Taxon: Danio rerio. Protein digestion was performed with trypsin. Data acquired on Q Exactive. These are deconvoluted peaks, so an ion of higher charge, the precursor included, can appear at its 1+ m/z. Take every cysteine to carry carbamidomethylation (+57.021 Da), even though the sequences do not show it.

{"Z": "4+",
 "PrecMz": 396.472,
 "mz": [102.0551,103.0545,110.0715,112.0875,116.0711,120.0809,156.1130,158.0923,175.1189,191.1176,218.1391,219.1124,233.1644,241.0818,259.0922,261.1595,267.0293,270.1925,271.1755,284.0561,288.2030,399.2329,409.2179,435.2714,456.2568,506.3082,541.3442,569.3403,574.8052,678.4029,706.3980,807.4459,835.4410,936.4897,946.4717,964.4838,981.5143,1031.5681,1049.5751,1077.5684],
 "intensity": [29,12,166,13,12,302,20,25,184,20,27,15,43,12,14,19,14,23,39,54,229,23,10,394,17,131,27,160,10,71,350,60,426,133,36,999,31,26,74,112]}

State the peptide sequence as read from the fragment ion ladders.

Taking the precursor at m/z 396.472 with its charge of 4+, we get a neutral mass of 1581.859 Da.

y series, C-terminal residue first, counted from water plus a proton (19.018):
y1 175.1189: +156.1011 = R
y2 288.2030: +113.0841 = L/I
y3 435.2714: +147.0684 = F
y4 506.3082: +71.0368 = A
Delta (MH+ - last y): 1076.56 = unidentified residues

b series, read from the N-terminus, beginning at a proton (1.007):
b2 270.1925: +269.1852 = possibly L/I + R (order not shown)
b3 399.2329: +129.0404 = E
b4 456.2568: +57.0239 = G
b5 569.3403: +113.0835 = L/I
b6 706.3980: +137.0577 = H
b7 835.4410: +129.0430 = E
b8 964.4838: +129.0428 = E
b9 1077.5684: +113.0846 = L/I

From these steps alone: [269.1852]EGLHEELAFLR. Read L as L or I.

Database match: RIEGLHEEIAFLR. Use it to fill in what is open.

269.1852 = RI (calculated 269.185)
Calculated mass 1581.863 Da; observed 1581.859 Da.

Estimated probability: 0.99
Peaks accounted for:
imm E: 102.0551
imm H: 110.0715
imm R-NH3: 112.0875
imm F: 120.0809
y1-NH3+: 158.0923
y1+: 175.1189
b3-H2O++: 191.1176
y3++: 218.1391
internal-AF: 219.1124
internal-FL-CO: 233.1644
internal-EE-H2O: 241.0818
internal-EE: 259.0922
internal-FL: 261.1595
b2+: 270.1925
y2-NH3+: 271.1755
y2+: 288.2030
b3+: 399.2329
b7-H2O++: 409.2179
y3+: 435.2714
b4+: 456.2568
y4+: 506.3082
a5+: 541.3442
b5+: 569.3403
b10++: 574.8052
a6+: 678.4029
b6+: 706.3980
a7+: 807.4459
b7+: 835.4410
a8+: 936.4897
b8-H2O+: 946.4717
b8+: 964.4838
a9+: 1049.5751
b9+: 1077.5684